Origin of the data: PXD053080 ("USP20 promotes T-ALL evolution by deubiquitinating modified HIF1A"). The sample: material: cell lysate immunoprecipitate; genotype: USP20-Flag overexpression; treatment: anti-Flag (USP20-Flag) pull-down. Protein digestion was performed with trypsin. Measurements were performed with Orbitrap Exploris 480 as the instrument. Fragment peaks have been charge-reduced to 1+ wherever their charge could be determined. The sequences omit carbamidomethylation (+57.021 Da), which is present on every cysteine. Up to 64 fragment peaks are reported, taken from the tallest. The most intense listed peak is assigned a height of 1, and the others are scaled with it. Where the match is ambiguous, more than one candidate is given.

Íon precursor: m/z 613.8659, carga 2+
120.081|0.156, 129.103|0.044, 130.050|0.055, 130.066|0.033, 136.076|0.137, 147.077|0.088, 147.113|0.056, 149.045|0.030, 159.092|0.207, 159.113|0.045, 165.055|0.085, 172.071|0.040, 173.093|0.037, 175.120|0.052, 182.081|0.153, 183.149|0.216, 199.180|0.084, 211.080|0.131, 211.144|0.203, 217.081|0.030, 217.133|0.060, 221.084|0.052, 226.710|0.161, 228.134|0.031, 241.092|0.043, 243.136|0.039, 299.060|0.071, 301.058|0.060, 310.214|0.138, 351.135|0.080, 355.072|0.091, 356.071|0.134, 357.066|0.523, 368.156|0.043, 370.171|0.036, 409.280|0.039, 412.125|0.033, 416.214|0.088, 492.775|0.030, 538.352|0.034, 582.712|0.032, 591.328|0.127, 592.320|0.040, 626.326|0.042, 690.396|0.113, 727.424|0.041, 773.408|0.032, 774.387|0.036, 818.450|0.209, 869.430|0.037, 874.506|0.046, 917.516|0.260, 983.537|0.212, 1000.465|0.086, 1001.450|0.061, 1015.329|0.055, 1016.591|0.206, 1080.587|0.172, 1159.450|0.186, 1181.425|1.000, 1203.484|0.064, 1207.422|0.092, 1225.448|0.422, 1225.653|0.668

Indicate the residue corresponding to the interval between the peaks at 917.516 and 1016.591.
The peaks are 99.075 apart, matching valine (V) with residue mass 99.068.

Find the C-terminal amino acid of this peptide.
R (arginine).

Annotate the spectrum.
175.120 is y1; 591.328 is y5; 690.396 is y6; 818.450 is y7; 917.516 is y8; 1016.591 is y9; 211.144 is b2; 310.214 is b3; 409.280 is b4; 183.149 is a2; 120.081 is imm. F

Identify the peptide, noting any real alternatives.
PLVVQVPTFAR
Posterior probability: 99%

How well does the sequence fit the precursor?
Calc. m/z 613.8664, error -0.9 ppm.

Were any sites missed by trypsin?
None were missed.